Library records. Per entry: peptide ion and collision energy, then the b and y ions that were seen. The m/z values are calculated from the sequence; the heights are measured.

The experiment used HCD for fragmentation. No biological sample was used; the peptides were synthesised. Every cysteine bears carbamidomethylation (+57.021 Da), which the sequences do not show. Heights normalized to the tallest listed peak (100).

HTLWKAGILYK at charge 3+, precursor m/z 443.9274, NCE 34
147.113 = 61 = y1 / 239.114 = 100 = b2 / 268.676 = 2 = y4^2 / 269.642 = 1 = b4^2 / 310.176 = 87 = y2
333.690 = 2 = b5^2 / 352.198 = 45 = b3 / 369.208 = 9 = b6^2 / 396.753 = 2 = y7^2 / 397.719 = 5 = b7^2
423.260 = 39 = y3 / 454.261 = 8 = b8^2 / 489.792 = 4 = y8^2 / 510.803 = 3 = b9^2 / 536.344 = 7 = y4
538.277 = 25 = b4 / 546.334 = 4 = y9^2 / 592.335 = 5 = b10^2 / 593.366 = 53 = y5 / 596.858 = 3 = y10^2
664.403 = 72 = y6 / 666.372 = 9 = b5 / 737.409 = 2 = b6 / 792.498 = 18 = y7 / 794.431 = 5 = b7
907.515 = 4 = b8 / 978.577 = 9 = y8 / 1020.599 = 2 = b9

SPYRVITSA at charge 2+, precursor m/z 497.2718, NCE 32
177.087 = 100 = y2 / 185.092 = 16 = b2 / 252.632 = 2 = b4^2 / 278.135 = 21 = y3 / 302.166 = 14 = b5^2
348.155 = 1 = b3 / 358.708 = 12 = b6^2 / 391.219 = 6 = y4 / 409.232 = 18 = b7^2 / 452.748 = 3 = b8^2
453.756 = 19 = y8^2 / 504.257 = 27 = b4 / 603.325 = 57 = b5 / 646.388 = 14 = y6 / 716.409 = 96 = b6
809.452 = 48 = y7 / 817.457 = 66 = b7 / 904.489 = 18 = b8 / 906.504 = 9 = y8

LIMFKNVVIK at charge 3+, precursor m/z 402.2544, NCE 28
147.113 = 46 = y1 / 227.175 = 27 = b2 / 260.197 = 32 = y2 / 350.739 = 11 = y6^2 / 359.265 = 14 = y3
424.274 = 50 = y7^2 / 458.334 = 8 = y4 / 489.794 = 100 = y8^2 / 546.336 = 32 = y9^2 / 572.377 = 37 = y5
700.472 = 62 = y6 / 747.422 = 2 = b6 / 846.491 = 3 = b7 / 847.540 = 60 = y7 / 945.559 = 3 = b8
978.581 = 7 = y8